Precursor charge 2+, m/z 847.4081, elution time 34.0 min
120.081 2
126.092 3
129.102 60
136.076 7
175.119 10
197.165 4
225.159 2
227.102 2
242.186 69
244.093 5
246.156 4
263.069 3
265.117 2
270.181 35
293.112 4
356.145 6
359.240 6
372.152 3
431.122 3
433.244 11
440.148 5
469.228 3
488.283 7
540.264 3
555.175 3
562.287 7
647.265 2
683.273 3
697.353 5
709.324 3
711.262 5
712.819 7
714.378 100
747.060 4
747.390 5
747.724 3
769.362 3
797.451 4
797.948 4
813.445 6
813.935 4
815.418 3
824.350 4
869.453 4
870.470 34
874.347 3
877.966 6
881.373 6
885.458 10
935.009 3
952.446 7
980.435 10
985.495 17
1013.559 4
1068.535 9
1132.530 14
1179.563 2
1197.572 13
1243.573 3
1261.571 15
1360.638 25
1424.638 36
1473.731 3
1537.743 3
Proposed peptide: [Carbamidomethyl]-VLYEM[Oxidation]DGVPEELAR, 0.80
Peaks accounted for: 129.10 a1, 136.08 immonium Y, 175.12 y1, 227.10 int. PE, 242.19 a2, 246.16 y2, 263.07 int. M[Oxidation]D, 265.12 int. YE-28, 270.18 b2, 293.11 int. YE, 356.15 int. PEE, 359.24 y3, 433.24 b3, 440.15 int. YEM[Oxidation], 469.23 int. PEEL, 488.28 y4, 540.26 int. PEELA, 555.18 int. YEM[Oxidation]D, 562.29 b4, 697.35 y6-17, 709.32 b5, 712.82 y12^2+, 714.38 y6, 769.36 y13^2+, 813.45 y7, 824.35 b6, 870.47 y8, 881.37 b7, 952.45 a8, 980.44 b8, 985.50 y9, 1068.54 y10-64, 1132.53 y10, 1197.57 y11-64, 1243.57 y11-18, 1261.57 y11, 1360.64 y12-64, 1424.64 y12, 1473.73 y13-64

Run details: Cleavage enzyme: trypsin. Fragmentation used: HCD.